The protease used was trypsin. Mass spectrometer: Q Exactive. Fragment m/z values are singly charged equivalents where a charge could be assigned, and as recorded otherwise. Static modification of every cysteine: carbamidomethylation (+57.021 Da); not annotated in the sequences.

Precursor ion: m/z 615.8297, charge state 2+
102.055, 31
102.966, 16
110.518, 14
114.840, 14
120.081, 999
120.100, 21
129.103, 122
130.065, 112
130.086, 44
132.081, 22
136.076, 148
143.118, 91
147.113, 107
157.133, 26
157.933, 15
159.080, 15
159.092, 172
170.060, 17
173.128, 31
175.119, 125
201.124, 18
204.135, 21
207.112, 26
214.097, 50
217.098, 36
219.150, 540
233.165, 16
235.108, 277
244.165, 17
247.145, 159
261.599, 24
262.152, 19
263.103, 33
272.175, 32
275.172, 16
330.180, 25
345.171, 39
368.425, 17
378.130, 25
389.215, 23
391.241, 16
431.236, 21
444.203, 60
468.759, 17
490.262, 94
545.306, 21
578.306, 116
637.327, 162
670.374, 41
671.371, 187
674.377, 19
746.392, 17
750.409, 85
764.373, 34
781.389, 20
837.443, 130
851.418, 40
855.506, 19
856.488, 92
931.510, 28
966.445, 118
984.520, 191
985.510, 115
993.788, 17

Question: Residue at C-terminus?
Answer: K, that is, lysine.

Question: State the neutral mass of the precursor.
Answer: Neutral mass: 1229.645 Da; formula: (m/z − 1.00728) × 2.

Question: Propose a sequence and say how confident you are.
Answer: FVFSLFTNAGK
Confidence: 99%
Other candidates: -

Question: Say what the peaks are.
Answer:
imm(F): 120.08
y1-H2O: 129.10
y1-NH3: 130.09
y1: 147.11
SL-CO internal: 173.13
SL internal: 201.12
y2: 204.14
FS-CO internal: 207.11
FS-H2O internal: 217.10
a2: 219.15
FS internal: 235.11
b2: 247.15
y3: 275.17
y4: 389.22
y5: 490.26
y6: 637.33
y7: 750.41
y8: 837.44
y9: 984.52